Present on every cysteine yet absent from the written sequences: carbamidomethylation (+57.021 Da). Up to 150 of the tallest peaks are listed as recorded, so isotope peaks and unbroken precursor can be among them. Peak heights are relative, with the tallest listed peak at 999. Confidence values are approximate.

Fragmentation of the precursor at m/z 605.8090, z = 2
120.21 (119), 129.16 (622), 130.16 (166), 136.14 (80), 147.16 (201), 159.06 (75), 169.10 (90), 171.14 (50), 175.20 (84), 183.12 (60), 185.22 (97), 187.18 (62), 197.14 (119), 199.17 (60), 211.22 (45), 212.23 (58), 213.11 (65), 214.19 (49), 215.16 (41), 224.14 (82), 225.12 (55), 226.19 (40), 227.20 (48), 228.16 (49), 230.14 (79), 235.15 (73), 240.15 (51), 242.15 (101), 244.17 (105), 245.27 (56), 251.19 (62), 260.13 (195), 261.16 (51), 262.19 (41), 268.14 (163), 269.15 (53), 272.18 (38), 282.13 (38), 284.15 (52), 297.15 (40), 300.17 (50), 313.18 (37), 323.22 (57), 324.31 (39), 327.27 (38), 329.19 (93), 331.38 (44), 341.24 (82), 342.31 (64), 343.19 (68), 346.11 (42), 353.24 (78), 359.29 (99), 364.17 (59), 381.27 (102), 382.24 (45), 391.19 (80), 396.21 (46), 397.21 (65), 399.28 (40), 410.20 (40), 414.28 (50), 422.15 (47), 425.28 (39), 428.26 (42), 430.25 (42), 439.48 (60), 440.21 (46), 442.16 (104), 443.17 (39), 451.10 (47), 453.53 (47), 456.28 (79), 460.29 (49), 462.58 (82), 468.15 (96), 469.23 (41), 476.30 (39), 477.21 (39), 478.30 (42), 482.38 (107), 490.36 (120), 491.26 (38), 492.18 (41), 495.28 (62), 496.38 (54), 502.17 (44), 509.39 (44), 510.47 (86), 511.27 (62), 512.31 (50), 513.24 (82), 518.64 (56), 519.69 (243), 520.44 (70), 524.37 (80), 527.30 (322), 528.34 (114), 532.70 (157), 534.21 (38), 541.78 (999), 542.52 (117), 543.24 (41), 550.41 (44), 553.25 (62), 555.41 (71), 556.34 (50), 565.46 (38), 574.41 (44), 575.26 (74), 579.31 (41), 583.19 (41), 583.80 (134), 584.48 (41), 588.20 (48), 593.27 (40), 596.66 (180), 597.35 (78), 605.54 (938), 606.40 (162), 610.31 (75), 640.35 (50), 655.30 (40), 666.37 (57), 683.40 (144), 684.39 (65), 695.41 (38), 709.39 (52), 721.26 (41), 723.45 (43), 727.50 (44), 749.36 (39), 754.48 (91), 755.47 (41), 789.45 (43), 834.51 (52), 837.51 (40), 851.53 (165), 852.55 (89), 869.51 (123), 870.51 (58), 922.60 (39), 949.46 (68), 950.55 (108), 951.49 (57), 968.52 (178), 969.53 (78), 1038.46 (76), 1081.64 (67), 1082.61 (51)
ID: KVLDMENSFK (confidence 90%) or KLVDMENSFK (confidence 10%)
Calculated mass: 1209.6064 Da; Matched intensity: 20%; Protein: Microtubule-actin cross-linking factor 1, isoforms 1/2/3/4/5 (MACF1, Q9UPN3); Location: 3948-3957; Taxon: Homo sapiens; Peptide ends: one end was not made by the enzyme; Residues the ladder does not order: M5-E6, S8-F9
Fragment matches, assuming the first: 541.78 y9^2+, 129.16 y1-H2O, 147.16 y1, 596.66 p-H2O^2+, 120.21 imm. F, 381.27 y3, 341.24 b3, 456.28 b4, 495.28 y4, 323.22 b3-H2O, 228.16 b2, 211.22 b2-NH3, 428.26 a4

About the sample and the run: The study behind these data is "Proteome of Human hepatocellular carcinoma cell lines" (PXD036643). Taxonomy: Homo sapiens. Protease for the digest: trypsin. Fragmentation by HCD; spectra measured on Q Exactive HF. Fragment tolerance: 0.5 m/z.